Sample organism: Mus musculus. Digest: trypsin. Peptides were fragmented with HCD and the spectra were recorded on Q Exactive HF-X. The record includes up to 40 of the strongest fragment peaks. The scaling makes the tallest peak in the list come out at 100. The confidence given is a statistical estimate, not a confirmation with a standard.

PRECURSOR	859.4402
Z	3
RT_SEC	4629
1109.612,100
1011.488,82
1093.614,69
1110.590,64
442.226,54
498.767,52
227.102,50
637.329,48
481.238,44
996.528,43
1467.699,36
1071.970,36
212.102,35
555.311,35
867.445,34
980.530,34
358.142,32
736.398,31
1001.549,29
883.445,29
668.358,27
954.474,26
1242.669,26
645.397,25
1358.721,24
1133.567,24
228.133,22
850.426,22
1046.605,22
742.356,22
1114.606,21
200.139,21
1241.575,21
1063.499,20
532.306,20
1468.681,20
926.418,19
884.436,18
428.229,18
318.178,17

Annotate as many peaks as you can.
{"internal-PE": 227.102, "y3": 318.178, "internal-PEM": 358.142, "b7^2+": 442.226, "y4": 481.238, "b8^2+": 498.767, "b9^2+": 555.311, "y6": 637.329, "b11^2+": 668.358, "y7": 736.398, "y8": 867.445, "b7": 883.445, "y9": 954.474, "b8": 996.528, "y10": 1011.488, "b9": 1109.612, "y14": 1467.699}

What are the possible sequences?
THLRDM(ox)IILPEMVGSMVGVYNGK
Conf.: 99%